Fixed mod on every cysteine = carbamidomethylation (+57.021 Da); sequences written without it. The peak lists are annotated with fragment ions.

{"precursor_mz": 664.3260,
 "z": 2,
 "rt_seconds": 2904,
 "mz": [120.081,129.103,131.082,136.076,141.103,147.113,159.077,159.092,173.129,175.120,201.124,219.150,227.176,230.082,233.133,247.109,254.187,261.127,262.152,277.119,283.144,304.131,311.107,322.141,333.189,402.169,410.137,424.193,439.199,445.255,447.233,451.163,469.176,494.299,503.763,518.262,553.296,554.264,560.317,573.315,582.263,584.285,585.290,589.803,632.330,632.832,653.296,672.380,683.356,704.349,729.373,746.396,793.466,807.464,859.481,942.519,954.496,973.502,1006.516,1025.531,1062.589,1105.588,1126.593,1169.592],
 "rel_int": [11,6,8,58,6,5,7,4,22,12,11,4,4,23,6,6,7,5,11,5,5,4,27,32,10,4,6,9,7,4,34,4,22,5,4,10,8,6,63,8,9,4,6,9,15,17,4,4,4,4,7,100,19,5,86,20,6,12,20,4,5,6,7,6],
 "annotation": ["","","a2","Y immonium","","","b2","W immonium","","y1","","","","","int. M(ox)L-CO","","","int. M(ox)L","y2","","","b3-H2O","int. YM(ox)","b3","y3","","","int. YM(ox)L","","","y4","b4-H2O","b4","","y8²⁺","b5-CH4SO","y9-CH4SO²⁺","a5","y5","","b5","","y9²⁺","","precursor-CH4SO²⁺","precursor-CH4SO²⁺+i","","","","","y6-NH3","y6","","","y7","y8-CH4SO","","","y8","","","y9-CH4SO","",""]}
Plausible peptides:
1. SAYM(ox)LWLNASR (99%)
Modified residues: oxidation on M4; Molecular formula: C59H90N16O17S; Calculated mass: 1326.6391 Da; Error: -1.2 ppm; Intensity explained: 72%; Organism: Homo sapiens; Precursor neutral mass: 1326.637 Da

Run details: Sample organism: Homo sapiens. Peptides were fragmented with HCD.